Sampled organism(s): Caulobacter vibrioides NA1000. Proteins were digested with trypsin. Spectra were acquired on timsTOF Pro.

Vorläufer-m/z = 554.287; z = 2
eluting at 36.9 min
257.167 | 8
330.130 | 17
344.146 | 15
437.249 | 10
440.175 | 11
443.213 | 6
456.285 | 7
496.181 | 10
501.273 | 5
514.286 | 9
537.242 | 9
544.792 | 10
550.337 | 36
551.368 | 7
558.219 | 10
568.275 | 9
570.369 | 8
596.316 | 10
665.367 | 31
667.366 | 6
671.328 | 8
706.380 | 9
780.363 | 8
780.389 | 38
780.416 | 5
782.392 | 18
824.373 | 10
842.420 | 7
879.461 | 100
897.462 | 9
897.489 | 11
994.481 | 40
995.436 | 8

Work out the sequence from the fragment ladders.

Charge 2+ and m/z 554.287 put the neutral mass of the precursor at 1106.559 Da.

y series from the C-terminal end, starting value H2O + H+ (19.018):
y 437.249: +418.231 = a stretch that the mass alone does not identify
y 550.337: +113.088 = L/I
y 665.367: +115.030 = D
y 780.389: +115.022 = D
y 879.461: +99.072 = V
y 994.481: +115.020 = D
Delta mass, final y ion to intact peptide (MH+): 113.09 = L/I

The b series goes from the N-terminus, and its starting value is a proton (1.007):
b 443.213: +442.206 = a stretch that the mass alone does not identify
b 671.328: +228.115 = a gap, perhaps D + L/I, or E + V
Delta mass, final b ion to full peptide (MH+ minus water): 418.23 = a stretch that the mass alone does not identify

Together the steps give LDVDDL{418.231}, with each open stretch written as its mass. Leu and Ile weigh the same, so both are written L.

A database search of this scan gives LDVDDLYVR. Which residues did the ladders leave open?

The gap of 418.231 is YVR, calculated 418.233.
Total: 1106.561 Da calculated, 1106.559 Da from the precursor.

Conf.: 99%
Labelled peaks:
  437.249 y3
  550.337 y4
  665.367 y5
  780.389 y6
  879.461 y7
  994.481 y8
  443.213 b4
  671.328 b6
  330.130 int(DVD)
  344.146 int(DDL)